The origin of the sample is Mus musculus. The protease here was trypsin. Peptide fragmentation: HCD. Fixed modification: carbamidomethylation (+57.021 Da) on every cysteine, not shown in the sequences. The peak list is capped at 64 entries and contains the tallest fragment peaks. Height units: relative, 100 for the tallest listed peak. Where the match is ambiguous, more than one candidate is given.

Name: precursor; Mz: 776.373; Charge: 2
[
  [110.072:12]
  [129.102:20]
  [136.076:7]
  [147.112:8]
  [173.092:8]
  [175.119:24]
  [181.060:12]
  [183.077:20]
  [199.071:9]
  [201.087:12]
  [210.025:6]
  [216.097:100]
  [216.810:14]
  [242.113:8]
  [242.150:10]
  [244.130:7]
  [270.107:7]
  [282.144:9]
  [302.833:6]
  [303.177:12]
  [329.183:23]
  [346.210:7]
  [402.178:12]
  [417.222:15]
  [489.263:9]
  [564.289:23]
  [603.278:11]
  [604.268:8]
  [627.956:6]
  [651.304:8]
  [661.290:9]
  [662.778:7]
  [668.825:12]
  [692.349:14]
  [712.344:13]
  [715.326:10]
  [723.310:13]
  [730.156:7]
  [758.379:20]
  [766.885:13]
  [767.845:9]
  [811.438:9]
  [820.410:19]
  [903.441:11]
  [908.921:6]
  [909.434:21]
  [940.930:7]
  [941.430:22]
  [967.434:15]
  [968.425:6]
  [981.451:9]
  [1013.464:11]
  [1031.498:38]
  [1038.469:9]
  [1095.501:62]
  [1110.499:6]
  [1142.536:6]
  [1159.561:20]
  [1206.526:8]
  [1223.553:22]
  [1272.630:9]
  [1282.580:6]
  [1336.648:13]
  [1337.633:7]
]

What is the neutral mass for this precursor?
In daltons, 1550.731, from (m/z − 1.00728) × 2.

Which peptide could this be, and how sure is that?
SQLQGAM(ox)QQFNQR (prob. 0.99)

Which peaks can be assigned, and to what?
216.10 b2
1095.50 y9
1031.50 y9-CH4SO
175.12 y1
564.29 y4
329.18 b3
1223.55 y10
1159.56 y10-CH4SO
820.41 y6
417.22 y3
967.43 y7
692.35 y5
1336.65 y11
303.18 y2
668.83 y11(2+)
903.44 y7-CH4SO
242.15 int. QL
1038.47 y8
199.07 b2-NH3
1206.53 y10-NH3

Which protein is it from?
E3 ubiquitin-protein ligase Itchy (Itch, Q8C863), residues 366 to 378.

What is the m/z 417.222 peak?
The peak at m/z 417.222 belongs to y3, i.e. the last 3 residues (NQR), charge 1+.

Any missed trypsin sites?
No, none.

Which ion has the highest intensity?
m/z 216.097 corresponds to b2, i.e. the first 2 residues (SQ), charge 1+.